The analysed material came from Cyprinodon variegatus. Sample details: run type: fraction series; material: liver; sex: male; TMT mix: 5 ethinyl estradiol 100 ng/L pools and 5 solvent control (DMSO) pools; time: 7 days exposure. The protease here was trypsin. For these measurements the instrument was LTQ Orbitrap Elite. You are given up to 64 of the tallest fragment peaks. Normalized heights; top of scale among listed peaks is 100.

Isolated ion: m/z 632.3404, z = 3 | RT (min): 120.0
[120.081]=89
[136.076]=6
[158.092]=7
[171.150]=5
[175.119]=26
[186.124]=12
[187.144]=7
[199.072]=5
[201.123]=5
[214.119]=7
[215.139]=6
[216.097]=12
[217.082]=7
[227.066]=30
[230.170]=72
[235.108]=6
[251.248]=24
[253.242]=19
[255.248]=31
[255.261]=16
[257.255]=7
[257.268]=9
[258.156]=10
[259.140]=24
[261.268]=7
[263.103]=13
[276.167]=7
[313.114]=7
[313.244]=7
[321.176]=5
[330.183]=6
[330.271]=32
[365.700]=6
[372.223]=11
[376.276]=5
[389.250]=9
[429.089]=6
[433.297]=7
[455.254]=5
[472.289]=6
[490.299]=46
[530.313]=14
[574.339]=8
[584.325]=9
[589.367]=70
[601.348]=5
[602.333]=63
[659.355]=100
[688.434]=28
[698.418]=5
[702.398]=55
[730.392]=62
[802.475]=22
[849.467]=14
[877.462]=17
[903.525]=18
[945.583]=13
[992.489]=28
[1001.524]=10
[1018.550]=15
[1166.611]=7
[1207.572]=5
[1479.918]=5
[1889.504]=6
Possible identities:
1. [+42.0106]-SDK[+229.1629]GAFDTNVVTLTR	99%
Modified residues: acetylation on the N-terminus and a TMT 6/10/11-plex tag on K3; Monoisotopic mass: 1893.9999 Da; Share of listed intensity explained: 80%; Backbone bonds with an ion: 12 of 14; Measured neutral mass: 1893.999 Da
Assignments: 120.081 -> imm F, 158.092 -> y(1)-NH3, 175.119 -> y(1), 186.124 -> y(3)-H2O 2+, 187.144 -> internal TL-CO, 201.123 -> internal VT, 214.119 -> internal NV, 215.139 -> internal TL, 216.097 -> internal TN, 217.082 -> a(2), 227.066 -> b(2)-H2O, 230.170 -> cleaved tag, 235.108 -> internal FD-CO, 258.156 -> y(2)-H2O, 259.140 -> y(2)-NH3, 263.103 -> internal FD, 276.167 -> y(2), 321.176 -> b(4)-H2O 2+, 330.183 -> b(4) 2+, 365.700 -> b(5) 2+, 372.223 -> y(3)-NH3, 389.250 -> y(3), 472.289 -> y(4)-H2O, 490.299 -> y(4), 530.313 -> internal DK[+229.1629]G, 574.339 -> a(3), 584.325 -> b(3)-H2O, 589.367 -> y(5), 601.348 -> internal DK[+229.1629]GA, 602.333 -> b(3), 659.355 -> b(4), 688.434 -> y(6), 702.398 -> a(5), 730.392 -> b(5), 802.475 -> y(7), 849.467 -> a(6), 877.462 -> b(6), 903.525 -> y(8), 992.489 -> b(7), 1001.524 -> y(9)-NH3, 1018.550 -> y(9), 1207.572 -> b(9)